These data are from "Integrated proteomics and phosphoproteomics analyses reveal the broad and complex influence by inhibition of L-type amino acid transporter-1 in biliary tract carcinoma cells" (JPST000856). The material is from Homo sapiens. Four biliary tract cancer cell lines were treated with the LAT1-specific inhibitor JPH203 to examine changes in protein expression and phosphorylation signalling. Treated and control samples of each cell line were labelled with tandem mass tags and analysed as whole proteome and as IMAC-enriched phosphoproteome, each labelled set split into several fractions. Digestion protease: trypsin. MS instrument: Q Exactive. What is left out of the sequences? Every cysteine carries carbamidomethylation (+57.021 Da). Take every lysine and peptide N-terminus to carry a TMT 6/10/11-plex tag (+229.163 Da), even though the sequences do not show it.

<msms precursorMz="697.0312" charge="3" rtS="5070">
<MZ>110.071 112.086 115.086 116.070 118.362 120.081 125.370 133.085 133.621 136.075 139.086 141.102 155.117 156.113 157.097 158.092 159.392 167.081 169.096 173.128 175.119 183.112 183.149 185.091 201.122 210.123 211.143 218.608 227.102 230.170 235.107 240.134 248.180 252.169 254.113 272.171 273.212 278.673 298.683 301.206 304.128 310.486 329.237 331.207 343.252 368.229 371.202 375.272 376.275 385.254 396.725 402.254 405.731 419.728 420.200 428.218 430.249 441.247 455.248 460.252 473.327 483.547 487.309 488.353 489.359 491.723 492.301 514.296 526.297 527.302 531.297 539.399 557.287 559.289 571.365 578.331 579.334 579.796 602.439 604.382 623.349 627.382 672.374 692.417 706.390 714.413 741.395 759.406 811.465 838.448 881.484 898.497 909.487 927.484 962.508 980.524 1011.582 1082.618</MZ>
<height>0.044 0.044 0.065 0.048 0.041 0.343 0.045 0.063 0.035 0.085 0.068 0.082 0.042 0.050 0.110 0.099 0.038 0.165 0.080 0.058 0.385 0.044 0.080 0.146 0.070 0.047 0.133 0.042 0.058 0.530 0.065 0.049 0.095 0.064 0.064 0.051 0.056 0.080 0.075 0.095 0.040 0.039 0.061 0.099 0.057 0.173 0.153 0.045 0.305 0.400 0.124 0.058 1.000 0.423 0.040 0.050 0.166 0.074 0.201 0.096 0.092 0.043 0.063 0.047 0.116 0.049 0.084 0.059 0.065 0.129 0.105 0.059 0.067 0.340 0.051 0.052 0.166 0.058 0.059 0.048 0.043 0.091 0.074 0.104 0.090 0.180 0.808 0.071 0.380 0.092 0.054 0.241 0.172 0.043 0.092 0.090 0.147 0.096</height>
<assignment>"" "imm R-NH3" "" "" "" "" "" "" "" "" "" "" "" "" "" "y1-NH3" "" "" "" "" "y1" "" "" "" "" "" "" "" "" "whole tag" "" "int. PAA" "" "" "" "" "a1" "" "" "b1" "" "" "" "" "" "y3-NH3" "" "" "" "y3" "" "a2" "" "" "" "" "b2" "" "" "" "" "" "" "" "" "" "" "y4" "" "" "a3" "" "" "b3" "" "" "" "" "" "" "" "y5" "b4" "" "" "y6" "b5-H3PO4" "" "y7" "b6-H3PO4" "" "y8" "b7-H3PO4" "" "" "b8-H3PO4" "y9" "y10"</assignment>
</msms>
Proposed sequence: AEELS[Phospho]PAALSPSLEPIR (very high, 99%)
Modifications: phosphorylation on S5
Precursor error: +0.5 ppm
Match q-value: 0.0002
Source protein: Rho guanine nucleotide exchange factor 5 (ARHGEF5, Q12774)
Location: 441-457
Observed mass: 2088.072 Da
Residues the ladder does not order: S5-A7, P15-I16